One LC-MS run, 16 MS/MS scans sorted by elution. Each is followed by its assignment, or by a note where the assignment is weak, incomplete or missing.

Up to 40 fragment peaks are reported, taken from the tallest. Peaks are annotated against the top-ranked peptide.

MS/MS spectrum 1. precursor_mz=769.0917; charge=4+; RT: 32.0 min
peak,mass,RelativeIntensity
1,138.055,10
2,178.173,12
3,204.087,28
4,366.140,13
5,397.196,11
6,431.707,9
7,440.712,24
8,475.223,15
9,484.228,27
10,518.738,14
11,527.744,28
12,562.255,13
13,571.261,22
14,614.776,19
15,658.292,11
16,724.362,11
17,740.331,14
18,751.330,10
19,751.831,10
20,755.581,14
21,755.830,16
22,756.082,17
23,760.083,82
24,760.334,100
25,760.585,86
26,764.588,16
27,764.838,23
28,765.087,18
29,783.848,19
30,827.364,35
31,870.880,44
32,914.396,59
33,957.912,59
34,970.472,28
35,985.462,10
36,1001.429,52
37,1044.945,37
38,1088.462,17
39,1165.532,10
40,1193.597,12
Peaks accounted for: nothing assigned
Assignment: unknown
Measured neutral mass: 3072.338 Da

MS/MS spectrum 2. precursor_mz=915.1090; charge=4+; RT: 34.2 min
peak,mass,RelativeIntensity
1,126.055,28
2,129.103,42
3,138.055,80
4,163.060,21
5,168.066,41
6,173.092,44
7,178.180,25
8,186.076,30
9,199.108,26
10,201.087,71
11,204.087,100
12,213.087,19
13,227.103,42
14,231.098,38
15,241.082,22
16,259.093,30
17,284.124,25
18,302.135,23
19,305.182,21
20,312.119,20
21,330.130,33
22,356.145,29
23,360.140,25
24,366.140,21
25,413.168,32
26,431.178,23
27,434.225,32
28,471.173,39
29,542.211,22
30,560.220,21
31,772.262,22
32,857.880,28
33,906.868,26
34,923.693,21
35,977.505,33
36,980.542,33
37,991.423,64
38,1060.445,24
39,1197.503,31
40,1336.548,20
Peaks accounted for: 305.182 [y3]; 434.225 [y4]; 991.423 [y9]; 906.868 [y17++]; 923.693 [y26+++]; 201.087 [b2]; 302.135 [b3]; 431.178 [b4]; 560.220 [b5]; 129.103 [y1-H2O]; 1060.445 [y10-H3PO4]; 1197.503 [y11-H3PO4]; 857.880 [y17-H3PO4++]; 284.124 [b3-H2O]; 413.168 [b4-H2O]; 542.211 [b5-H2O]; 173.092 [a2]; 312.119 [int(EEA-H2O)]; 330.130 [int(EEA)]; 356.145 [int(EEP)]; 360.140 [int(ETE)]; 471.173 [int(PEED)]
Assignment: AETEEAEEPEEDGEDNASGSASKHS(ph)PTEDDESAK
Confidence: 0.85
Close rivals: n/a
Mods: phosphorylation on S25
Backbone bonds with an ion: 9 of 33
Measured neutral mass: 3656.407 Da

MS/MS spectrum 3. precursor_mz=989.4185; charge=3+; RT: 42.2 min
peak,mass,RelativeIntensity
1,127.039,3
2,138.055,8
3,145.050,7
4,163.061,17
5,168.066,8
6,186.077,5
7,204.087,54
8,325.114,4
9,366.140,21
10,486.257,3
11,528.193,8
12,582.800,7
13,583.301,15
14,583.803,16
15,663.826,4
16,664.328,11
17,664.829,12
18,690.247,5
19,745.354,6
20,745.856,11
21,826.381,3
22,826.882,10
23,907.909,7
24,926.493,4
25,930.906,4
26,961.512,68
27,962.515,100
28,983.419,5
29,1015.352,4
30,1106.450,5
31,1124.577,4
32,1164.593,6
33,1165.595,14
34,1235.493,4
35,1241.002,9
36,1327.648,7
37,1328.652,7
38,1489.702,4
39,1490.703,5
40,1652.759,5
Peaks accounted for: 1106.450 [y10]; 1235.493 [y11]; 1241.002 [y22++]; 486.257 [b5]; 930.906 [b17++]; 983.419 [precursor-H2O+++]
Assignment: VTEGVTEEEDKEAQ(deam)GQEGEEAEEGEEK
Confidence: 0.35
Close rivals: VTEGVTEEEDKEAQGQ(deam)EGEEAEEGEEK (confidence 0.20)
The site of the modification is ambiguous.
Measured neutral mass: 2965.234 Da

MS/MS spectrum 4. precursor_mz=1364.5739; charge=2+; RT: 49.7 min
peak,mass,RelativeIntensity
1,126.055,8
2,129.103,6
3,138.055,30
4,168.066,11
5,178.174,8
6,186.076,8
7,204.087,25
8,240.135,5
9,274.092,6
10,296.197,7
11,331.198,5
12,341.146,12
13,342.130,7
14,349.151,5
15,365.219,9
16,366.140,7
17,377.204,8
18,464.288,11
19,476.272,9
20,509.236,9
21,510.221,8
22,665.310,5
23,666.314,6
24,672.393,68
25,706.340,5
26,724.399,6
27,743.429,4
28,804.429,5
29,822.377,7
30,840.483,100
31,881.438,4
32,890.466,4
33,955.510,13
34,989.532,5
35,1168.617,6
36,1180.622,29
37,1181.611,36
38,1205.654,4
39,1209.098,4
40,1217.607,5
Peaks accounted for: 331.198 [y3]; 822.377 [y7]; 129.103 [y1-H2O]; 724.399 [y7-H3PO4]; 881.438 [b9-H3PO4]; 1205.654 [b12-H3PO4]
Assignment: DIATEKPGS(ph)PVKST(ph)PAS(ph)PVQS(ph)PSK
Confidence: 0.20
Close rivals: DIATEKPGS(ph)PVKS(ph)TPAS(ph)PVQS(ph)PSK (confidence 0.15); DIATEKPGS(ph)PVKS(ph)T(ph)PASPVQS(ph)PSK (confidence 0.05)
The site of the modification is ambiguous.
Measured neutral mass: 2727.133 Da

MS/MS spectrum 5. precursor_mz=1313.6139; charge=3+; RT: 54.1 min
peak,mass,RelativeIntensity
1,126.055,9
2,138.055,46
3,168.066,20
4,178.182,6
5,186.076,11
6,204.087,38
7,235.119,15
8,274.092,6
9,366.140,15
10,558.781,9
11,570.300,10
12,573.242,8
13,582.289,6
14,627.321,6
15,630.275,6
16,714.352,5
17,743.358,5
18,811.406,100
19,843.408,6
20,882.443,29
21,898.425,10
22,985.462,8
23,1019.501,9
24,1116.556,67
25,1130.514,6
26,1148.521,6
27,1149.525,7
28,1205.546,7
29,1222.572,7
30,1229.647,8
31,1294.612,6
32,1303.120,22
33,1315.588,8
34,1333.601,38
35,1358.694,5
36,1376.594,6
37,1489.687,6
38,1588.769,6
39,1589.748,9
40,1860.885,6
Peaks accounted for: 570.300 [y6]; 627.321 [y7]; 714.352 [y8]; 811.406 [y9]; 882.443 [y10]; 1019.501 [y11]; 1116.556 [y12]; 558.781 [y12++]; 1229.647 [y13]; 1358.694 [y14]; 1588.769 [y16]; 1860.885 [y19]; 1303.120 [y26++]; 898.425 [b9]; 985.462 [b10]; 1148.521 [b11]; 1205.546 [b12]; 1333.601 [b13]; 1294.612 [y26-NH3++]; 630.275 [b7-H2O]; 743.358 [b8-H2O]; 1130.514 [b11-H2O]; 1315.588 [b13-H2O]; 235.119 [int(PH)]; 582.289 [int(PPTTAN)]; 1149.525 [b11 M+1]
Assignment: SPSTSSTIHSYGQPPTTANYGSQTEELPHAPSGPPGSGR isolated at M+1
Confidence: 0.85
Close rivals: n/a
Mods: none
Backbone bonds with an ion: 16 of 38
Measured neutral mass: 3937.820 Da (M+1 peak)

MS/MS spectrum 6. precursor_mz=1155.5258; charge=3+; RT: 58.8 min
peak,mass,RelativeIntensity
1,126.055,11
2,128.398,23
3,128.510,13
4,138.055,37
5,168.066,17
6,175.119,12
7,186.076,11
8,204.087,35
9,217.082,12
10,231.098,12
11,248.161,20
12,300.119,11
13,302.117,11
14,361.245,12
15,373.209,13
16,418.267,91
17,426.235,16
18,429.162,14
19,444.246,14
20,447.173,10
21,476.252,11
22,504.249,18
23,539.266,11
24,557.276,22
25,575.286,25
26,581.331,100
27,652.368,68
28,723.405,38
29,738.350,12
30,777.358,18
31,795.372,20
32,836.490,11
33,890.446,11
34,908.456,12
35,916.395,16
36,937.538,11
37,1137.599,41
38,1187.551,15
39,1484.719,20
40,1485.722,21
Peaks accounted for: 175.119 [y1]; 916.395 [y7]; 1187.551 [y10]; 1484.719 [y13]; 217.082 [b2]; 447.173 [b4]; 738.350 [y6-H2O]; 300.119 [b3-H2O]; 429.162 [b4-H2O]; 1485.722 [y13 M+1]
Assignment: SETEISTC(cam)GPALNQSTESSPSIATVC(cam)HSEEVR isolated at M+1
Confidence: 0.25
Close rivals: SETEISTC(cam)GPALN(deam)QSTESSPSIATVC(cam)HSEEVR (confidence 0.20); SETEISTC(cam)GPALNQ(deam)STESSPSIATVC(cam)HSEEVR (confidence 0.10)
Measured neutral mass: 3463.556 Da (M+1 peak)

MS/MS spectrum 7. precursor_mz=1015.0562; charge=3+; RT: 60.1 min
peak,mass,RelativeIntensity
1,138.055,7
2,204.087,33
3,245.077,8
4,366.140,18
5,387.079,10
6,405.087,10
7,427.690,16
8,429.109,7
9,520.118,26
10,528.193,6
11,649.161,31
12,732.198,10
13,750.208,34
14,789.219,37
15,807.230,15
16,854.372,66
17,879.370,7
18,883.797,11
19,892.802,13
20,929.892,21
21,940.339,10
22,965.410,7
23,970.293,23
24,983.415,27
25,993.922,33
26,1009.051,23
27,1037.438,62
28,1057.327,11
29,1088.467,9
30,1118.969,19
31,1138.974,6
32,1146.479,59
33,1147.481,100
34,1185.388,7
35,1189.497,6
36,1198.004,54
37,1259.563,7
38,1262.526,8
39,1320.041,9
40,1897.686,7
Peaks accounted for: 854.372 [y7]; 427.690 [y7++]; 983.415 [y8]; 1146.479 [y9]; 1259.563 [y10]; 879.370 [y14++]; 929.892 [y15++]; 965.410 [y16++]; 993.922 [y17++]; 1037.438 [y18++]; 1118.969 [y19++]; 1147.481 [y20++]; 1198.004 [y21++]; 1262.526 [y22++]; 1320.041 [y23++]; 405.087 [b3]; 520.118 [b4]; 649.161 [b5]; 750.208 [b6]; 807.230 [b7]; 970.293 [b8]; 1057.327 [b9]; 1185.388 [b11]; 892.802 [b16++]; 1897.686 [b17]; 1138.974 [y20-NH3++]; 1189.497 [y21-NH3++]; 387.079 [b3-H2O]; 732.198 [b6-H2O]; 789.219 [b7-H2O]; 883.797 [b16-H2O++]; 940.339 [b17-H2O++]; 1009.051 [precursor-H2O+++]; 245.077 [int(DE)]
Assignment: C(pyrocam)TC(cam)DETGYSGATC(cam)HNSIYEPSC(cam)EAYK
Confidence: 0.75
Close rivals: n/a
Measured neutral mass: 3042.147 Da

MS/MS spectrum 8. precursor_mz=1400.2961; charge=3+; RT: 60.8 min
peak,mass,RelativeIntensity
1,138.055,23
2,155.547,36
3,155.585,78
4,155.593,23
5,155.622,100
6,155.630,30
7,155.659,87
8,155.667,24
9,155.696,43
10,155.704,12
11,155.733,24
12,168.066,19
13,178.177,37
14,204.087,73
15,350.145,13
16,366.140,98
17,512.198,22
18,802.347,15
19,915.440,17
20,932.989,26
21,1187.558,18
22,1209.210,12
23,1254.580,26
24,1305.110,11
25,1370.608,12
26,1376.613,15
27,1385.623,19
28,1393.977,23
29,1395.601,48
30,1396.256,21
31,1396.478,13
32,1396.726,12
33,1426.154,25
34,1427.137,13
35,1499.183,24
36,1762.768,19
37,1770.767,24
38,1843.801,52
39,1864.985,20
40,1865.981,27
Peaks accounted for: 915.440 [y16++]; 1254.580 [y22++]; 1305.110 [y23++]; 802.347 [b7]; 1770.767 [b16-NH3]; 1393.977 [precursor-H2O+++]
Assignment: DELTDLDQSNVTEETPEGEEHPVADTENKENEVEEVK isolated at M+1
Confidence: 0.50
Close rivals: DELTDLDQSN(deam)VTEETPEGEEHPVADTENKENEVEEVK (confidence 0.10)
The 1 Da shift has two readings: isotope or deamidation.
Measured neutral mass: 4197.866 Da (M+1 peak)

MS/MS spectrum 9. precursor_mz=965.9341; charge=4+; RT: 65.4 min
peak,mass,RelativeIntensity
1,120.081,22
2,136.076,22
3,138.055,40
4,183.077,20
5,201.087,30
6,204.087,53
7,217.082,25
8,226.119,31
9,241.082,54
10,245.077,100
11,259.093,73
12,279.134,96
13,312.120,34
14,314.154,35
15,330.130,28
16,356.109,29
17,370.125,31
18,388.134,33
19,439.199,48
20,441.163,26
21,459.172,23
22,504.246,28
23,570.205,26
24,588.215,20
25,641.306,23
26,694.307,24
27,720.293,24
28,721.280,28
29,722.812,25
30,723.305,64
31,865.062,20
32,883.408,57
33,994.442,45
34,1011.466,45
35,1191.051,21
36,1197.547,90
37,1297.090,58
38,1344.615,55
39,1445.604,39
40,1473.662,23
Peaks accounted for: 720.293 [y5]; 1445.604 [y12]; 723.305 [y12++]; 1191.051 [y22++]; 1297.090 [y24++]; 865.062 [y24+++]; 314.154 [b3-H2O]; 120.081 [imm F]
Assignment: MSLEFATGDSTQPN(deam)GGLSHTGTPKPPGVQ(deam)MDQPC(cam)C(cam)R
Confidence: 0.30
Close rivals: MSLEFATGDSTQPN(deam)GGLSHTGTPKPPGVQMDQ(deam)PC(cam)C(cam)R (confidence 0.25)
The site of the modification is ambiguous.
Measured neutral mass: 3859.707 Da

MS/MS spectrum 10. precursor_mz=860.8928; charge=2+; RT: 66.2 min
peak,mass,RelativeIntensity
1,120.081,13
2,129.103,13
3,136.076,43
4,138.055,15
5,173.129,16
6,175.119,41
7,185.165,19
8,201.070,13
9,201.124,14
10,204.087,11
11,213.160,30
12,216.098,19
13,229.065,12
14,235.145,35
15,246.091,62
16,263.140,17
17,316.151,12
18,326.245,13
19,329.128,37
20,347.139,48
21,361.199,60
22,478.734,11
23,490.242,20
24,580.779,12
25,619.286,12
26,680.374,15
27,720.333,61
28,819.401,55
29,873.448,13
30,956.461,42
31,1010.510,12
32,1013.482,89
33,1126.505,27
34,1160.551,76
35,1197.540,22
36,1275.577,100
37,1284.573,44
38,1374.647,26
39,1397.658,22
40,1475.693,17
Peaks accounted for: 175.119 [y1]; 361.199 [y2]; 490.242 [y3]; 619.286 [y4]; 720.333 [y5]; 819.401 [y6]; 956.461 [y7]; 478.734 [y7++]; 1013.482 [y8]; 1160.551 [y9]; 580.779 [y9++]; 1275.577 [y10]; 1374.647 [y11]; 1475.693 [y12]; 246.091 [b2]; 347.139 [b3]; 229.065 [b2-NH3]; 329.128 [b3-H2O]; 173.129 [int(TV-CO)]; 201.124 [int(TV)]; 216.098 [int(NT)]; 316.151 [int(TVD)]; 120.081 [imm F]
Assignment: MNTVDFGHVTEEWR
Confidence: 0.99
Close rivals: n/a
Mods: none
Backbone bonds with an ion: 12 of 13
Measured neutral mass: 1719.771 Da

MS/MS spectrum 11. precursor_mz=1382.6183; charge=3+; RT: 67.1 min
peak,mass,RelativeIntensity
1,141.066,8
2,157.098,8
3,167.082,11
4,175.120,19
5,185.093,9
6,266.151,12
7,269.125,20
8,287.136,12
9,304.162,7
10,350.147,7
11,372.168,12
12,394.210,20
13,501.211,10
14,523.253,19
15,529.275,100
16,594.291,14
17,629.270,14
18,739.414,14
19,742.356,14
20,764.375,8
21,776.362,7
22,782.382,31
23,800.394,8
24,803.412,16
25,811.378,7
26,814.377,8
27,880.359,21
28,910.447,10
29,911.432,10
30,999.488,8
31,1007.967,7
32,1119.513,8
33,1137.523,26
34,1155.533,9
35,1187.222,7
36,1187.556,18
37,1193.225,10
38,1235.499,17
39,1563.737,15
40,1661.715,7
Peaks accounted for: 175.120 [y1]; 304.162 [y2]; 529.275 [y4]; 880.359 [y7]; 1235.499 [y10]; 1661.715 [y14]; 287.136 [b3]; 782.382 [y7-H3PO4]; 911.432 [y8-H3PO4]; 1137.523 [y10-H3PO4]; 1563.737 [y14-H3PO4]; 141.066 [b2-H2O]; 269.125 [b3-H2O]; 157.098 [int(PS-CO)]; 167.082 [int(PS-H2O)]; 185.093 [int(PS)]; 266.151 [int(PPA)]; 350.147 [int(PDH)]; 394.210 [int(PPAQ)]; 523.253 [int(PPAQE)]; 594.291 [int(PPAQEA)]
Assignment: ASQPSPPAQEAGYSTLAQSYTPDHPSELPEEPSS(ph)PQER
Confidence: 0.50
Close rivals: ASQPSPPAQEAGYSTLAQSYTPDHPSELPEEPS(ph)SPQER (confidence 0.10)
The site of the modification is ambiguous.
Measured neutral mass: 4144.833 Da

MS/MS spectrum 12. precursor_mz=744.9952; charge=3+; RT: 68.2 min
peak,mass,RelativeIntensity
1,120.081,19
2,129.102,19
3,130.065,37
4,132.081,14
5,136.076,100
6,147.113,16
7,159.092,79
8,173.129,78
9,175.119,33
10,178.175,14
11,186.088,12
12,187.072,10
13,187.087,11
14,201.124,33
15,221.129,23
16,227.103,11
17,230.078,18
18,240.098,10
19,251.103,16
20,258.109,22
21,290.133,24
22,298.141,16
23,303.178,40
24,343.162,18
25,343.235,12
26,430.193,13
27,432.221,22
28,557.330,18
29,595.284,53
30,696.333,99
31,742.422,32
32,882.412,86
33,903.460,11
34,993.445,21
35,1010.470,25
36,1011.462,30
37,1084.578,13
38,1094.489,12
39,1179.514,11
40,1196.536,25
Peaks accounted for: 175.119 [y1]; 303.178 [y2]; 432.221 [y3]; 595.284 [y4]; 696.333 [y5]; 882.412 [y6]; 1010.470 [y7]; 1196.536 [y9]; 201.124 [b2]; 430.193 [b4]; 993.445 [y7-NH3]; 1179.514 [y9-NH3]; 173.129 [a2]; 187.072 [int(GQ(deam))]; 230.078 [int(ND)]; 251.103 [int(SY)]; 258.109 [int(Q(deam)Q)]; 343.162 [int(NDL)]; 136.076 [imm Y]; 159.092 [imm W]
Assignment: TVNDLEDSYGQ(deam)QWTYEQR
Confidence: 0.75
Close rivals: TVNDLEDSYGQQ(deam)WTYEQR (confidence 0.20)
The site of the modification is ambiguous.
Measured neutral mass: 2231.964 Da

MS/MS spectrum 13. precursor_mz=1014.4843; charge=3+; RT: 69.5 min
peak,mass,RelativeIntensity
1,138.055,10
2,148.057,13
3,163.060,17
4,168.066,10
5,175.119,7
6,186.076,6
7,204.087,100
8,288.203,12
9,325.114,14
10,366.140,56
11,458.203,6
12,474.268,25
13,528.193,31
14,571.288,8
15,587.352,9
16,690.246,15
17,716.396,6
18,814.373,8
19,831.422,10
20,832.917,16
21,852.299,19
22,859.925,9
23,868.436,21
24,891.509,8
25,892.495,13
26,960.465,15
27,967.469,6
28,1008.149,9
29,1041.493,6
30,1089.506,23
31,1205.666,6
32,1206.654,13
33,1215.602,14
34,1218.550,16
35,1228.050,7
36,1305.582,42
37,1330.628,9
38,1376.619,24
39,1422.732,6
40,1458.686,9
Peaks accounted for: 175.119 [y1]; 288.203 [y2]; 474.268 [y4]; 587.352 [y5]; 716.396 [y6]; 831.422 [y7]; 960.465 [y8]; 1089.506 [y9]; 1218.550 [y10]; 1305.582 [y11]; 1376.619 [y12]; 892.495 [b8]; 1206.654 [b11]; 1422.732 [b13]; 832.917 [b15++]; 868.436 [b16++]; 859.925 [b16-NH3++]; 967.469 [b18-H2O++]; 1008.149 [precursor-H2O+++]
Assignment: AVQ(deam)HLQTISNLSENQASEEEDELGELR isolated at M+1
Confidence: 0.50
Close rivals: AVQHLQTISNLSEN(deam)QASEEEDELGELR isolated at M+1 (confidence 0.30)
Measured neutral mass: 3040.431 Da (M+1 peak)

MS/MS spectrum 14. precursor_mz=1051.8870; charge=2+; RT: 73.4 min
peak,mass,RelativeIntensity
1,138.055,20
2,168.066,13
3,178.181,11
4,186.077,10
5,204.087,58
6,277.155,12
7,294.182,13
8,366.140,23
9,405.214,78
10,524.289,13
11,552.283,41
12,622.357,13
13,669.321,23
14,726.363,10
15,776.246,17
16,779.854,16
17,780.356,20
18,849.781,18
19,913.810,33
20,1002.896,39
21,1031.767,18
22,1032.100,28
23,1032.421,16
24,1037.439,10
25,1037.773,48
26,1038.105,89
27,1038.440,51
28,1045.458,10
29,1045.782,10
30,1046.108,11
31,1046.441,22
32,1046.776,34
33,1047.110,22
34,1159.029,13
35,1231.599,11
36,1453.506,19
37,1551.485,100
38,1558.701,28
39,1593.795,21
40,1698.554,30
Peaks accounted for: 294.182 [y2]; 1551.485 [y12]; 776.246 [y12++]; 1698.554 [y13]; 849.781 [y13++]; 913.810 [y14++]; 277.155 [b2]; 405.214 [b3]; 552.283 [b4]; 1453.506 [y12-H3PO4]; 524.289 [a4]; 1002.896 [precursor-H3PO4++]
Assignment: IYQFPDC(cam)DS(ph)DEDEDFK
Confidence: 0.65
Close rivals: n/a
Measured neutral mass: 2101.759 Da

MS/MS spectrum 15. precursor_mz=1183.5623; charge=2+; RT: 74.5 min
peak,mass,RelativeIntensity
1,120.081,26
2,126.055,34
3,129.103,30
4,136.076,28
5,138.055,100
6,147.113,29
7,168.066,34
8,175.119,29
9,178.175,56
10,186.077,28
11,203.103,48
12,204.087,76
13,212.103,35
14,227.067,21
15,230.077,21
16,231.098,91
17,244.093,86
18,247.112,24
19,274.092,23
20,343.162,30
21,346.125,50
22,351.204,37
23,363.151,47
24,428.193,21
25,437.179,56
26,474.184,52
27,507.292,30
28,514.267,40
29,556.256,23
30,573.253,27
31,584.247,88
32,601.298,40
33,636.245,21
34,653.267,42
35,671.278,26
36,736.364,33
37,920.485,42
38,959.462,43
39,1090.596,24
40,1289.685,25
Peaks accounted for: 147.113 [y1]; 507.292 [y4]; 736.364 [y6]; 920.485 [y8]; 1090.596 [y10]; 1289.685 [y13]; 129.103 [y1-H2O]; 120.081 [imm F]
Assignment: NSNSHSSTFDAGAGIALNDNFVK
Confidence: 0.90
Close rivals: n/a
Mods: none
Backbone bonds with an ion: 6 of 22
Measured neutral mass: 2365.110 Da

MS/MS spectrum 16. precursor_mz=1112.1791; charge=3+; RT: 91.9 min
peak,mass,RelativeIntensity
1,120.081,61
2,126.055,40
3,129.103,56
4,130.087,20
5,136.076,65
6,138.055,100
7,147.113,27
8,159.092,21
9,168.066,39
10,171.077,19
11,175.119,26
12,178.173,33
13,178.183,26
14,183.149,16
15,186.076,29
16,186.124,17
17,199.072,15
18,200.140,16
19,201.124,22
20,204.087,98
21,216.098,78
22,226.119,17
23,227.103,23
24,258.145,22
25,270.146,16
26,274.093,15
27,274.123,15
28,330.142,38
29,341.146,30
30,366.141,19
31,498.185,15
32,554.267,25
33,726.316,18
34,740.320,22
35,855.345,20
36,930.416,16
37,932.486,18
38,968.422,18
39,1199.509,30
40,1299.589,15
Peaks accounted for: 147.113 [y1]; 855.345 [y9]; 968.422 [y10]; 740.320 [b7]; 129.103 [y1-H2O]; 130.087 [y1-NH3]; 120.081 [imm F]; 136.076 [imm Y]
Assignment: LAYSSAM(ox)LSSAESSLDFSQSSSLLN(deam)GGSGGDYK isolated at M+1
Confidence: 0.60
Close rivals: n/a
Measured neutral mass: 3333.515 Da (M+1 peak)

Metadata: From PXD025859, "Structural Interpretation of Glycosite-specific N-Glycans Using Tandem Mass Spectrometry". Recorded for this sample: organism: Mus musculus; material: brain; treatment: hexosaminidase. Protease used: trypsin. Spectra were recorded on Orbitrap Fusion Lumos using HCD fragmentation.